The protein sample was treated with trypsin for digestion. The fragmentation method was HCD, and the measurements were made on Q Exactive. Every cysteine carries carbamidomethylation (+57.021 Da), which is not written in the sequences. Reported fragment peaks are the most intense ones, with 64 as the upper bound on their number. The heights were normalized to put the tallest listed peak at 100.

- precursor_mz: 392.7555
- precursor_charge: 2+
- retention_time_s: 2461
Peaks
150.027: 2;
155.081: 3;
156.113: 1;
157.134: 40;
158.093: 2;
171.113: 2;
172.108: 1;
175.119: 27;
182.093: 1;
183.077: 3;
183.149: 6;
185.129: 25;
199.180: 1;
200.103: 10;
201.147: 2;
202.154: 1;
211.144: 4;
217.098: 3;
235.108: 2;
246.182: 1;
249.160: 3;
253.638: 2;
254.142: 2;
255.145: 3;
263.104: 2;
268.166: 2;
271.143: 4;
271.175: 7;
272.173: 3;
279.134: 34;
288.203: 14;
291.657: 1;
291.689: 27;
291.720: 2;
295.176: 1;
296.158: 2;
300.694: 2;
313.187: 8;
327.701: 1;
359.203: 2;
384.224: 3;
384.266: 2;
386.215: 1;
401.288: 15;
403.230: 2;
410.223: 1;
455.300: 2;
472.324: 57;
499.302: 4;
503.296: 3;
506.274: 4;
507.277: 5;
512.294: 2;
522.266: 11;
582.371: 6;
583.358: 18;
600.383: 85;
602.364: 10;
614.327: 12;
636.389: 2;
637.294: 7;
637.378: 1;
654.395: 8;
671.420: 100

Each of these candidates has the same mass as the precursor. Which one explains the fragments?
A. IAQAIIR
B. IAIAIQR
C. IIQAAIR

The answer is A.

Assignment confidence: very strong, 99%
Annotated peaks: 157.13 a2; 158.09 y1-NH3; 172.11 internal AQ-CO; 175.12 y1; 185.13 b2; 200.10 internal AQ; 271.18 y2-NH3; 288.20 y2; 295.18 b3-H2O; 296.16 b3-NH3; 300.69 y5++; 313.19 b3; 327.70 y6-NH3++; 384.22 b4; 401.29 y3; 455.30 y4-NH3; 472.32 y4; 583.36 y5-NH3; 600.38 y5; 654.40 y6-NH3; 671.42 y6